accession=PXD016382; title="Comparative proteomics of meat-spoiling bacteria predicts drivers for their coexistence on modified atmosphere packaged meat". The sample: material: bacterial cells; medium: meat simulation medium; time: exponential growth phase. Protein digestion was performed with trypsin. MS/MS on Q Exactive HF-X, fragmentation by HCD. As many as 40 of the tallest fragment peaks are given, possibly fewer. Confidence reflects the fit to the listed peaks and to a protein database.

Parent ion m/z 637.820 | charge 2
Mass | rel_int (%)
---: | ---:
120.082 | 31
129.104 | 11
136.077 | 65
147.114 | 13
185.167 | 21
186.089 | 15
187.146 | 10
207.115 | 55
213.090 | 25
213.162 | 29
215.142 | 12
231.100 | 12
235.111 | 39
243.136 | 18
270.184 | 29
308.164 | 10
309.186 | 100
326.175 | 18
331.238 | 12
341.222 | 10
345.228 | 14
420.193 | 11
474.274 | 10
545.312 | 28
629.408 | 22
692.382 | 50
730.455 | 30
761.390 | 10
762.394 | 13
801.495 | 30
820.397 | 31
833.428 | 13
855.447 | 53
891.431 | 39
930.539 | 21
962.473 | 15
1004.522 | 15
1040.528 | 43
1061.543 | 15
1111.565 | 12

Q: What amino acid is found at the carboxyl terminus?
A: The residue is arginine (R).

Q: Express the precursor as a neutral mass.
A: 1273.625 Da, found by subtracting 1.00728 from the m/z and multiplying the difference by 2.

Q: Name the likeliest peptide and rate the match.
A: YAGQYFAELGR (high, 99%)

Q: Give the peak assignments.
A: 120.082: immonium F | 136.077: immonium Y | 186.089: int(GQ) | 207.115: a2 | 215.142: int(EL-CO) | 235.111: b2 | 243.136: int(EL) | 345.228: y3 | 420.193: b4 | 474.274: y4 | 545.312: y5 | 692.382: y6 | 855.447: y7 | 1040.528: y9 | 1111.565: y10
Probably mixed in: ETLEATGAAVALK, charge 2, m/z 637.36; its peaks: 147.114: y1 | 231.100: b2 | 331.238: y3 | 629.408: y7 | 730.455: y8 | 801.495: y9 | 930.539: y10